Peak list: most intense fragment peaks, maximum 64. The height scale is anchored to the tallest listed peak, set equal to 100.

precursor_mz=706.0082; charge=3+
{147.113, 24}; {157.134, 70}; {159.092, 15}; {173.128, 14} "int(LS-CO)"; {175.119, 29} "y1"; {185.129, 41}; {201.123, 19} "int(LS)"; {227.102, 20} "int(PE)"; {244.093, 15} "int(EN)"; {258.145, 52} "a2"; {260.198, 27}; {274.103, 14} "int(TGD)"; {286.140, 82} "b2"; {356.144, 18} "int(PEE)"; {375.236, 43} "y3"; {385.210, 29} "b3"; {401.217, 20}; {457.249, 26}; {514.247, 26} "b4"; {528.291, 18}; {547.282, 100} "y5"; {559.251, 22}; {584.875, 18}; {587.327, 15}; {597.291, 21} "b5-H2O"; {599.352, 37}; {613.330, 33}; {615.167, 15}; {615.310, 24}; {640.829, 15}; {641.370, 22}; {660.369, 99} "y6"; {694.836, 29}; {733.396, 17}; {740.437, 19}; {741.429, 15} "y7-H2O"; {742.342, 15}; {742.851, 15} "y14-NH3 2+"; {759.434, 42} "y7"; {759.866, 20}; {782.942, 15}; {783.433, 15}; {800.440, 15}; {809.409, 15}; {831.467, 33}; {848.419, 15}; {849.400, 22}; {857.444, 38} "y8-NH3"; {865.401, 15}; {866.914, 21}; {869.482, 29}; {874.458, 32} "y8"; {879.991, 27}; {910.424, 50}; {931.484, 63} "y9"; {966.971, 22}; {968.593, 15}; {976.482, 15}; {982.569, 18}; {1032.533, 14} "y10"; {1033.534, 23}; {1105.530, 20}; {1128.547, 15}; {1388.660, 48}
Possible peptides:
1) [+57.0215]-VEVETPEENTGDVIGDLSR	tentative
2) VE[+57.0215]VETPEENTGDVIGDLSR	doubtful
Localization is not certain.
Measured neutral mass: 2115.003 Da

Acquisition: The proteins were cleaved with trypsin. The fragmentation method was HCD, and the measurements were made on Q Exactive HF.